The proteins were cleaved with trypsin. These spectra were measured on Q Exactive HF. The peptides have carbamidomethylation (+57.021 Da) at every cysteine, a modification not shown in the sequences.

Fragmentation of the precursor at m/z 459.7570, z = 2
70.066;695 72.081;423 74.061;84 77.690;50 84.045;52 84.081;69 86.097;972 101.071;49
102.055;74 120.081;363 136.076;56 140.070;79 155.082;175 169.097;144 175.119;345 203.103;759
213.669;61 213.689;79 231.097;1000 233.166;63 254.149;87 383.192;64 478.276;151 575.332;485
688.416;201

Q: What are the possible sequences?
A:
1) TELPGVFR - confident

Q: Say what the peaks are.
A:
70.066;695 [P immonium] 72.081;423 [V immonium] 74.061;84 [a1] 77.690;50 [unassigned] 84.045;52 [E-H2O immonium] 84.081;69 [unassigned] 86.097;972 [L/I immonium] 101.071;49 [unassigned]
102.055;74 [E immonium] 120.081;363 [F immonium] 136.076;56 [unassigned] 140.070;79 [unassigned] 155.082;175 [internal PG] 169.097;144 [unassigned] 175.119;345 [y1] 203.103;759 [a2]
213.669;61 [unassigned] 213.689;79 [unassigned] 231.097;1000 [b2] 233.166;63 [unassigned] 254.149;87 [internal PGV] 383.192;64 [unassigned] 478.276;151 [y4] 575.332;485 [y5]
688.416;201 [y6]

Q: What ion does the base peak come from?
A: The identity of the m/z 231.097 peak is b2: the first 2 residues (TE), charge 1+.

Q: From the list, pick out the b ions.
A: b2.

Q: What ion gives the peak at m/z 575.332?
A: The ion observed at m/z 575.332 is y5. It represents the last 5 residues (PGVFR), charge 1+.

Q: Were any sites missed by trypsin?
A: Count: 0.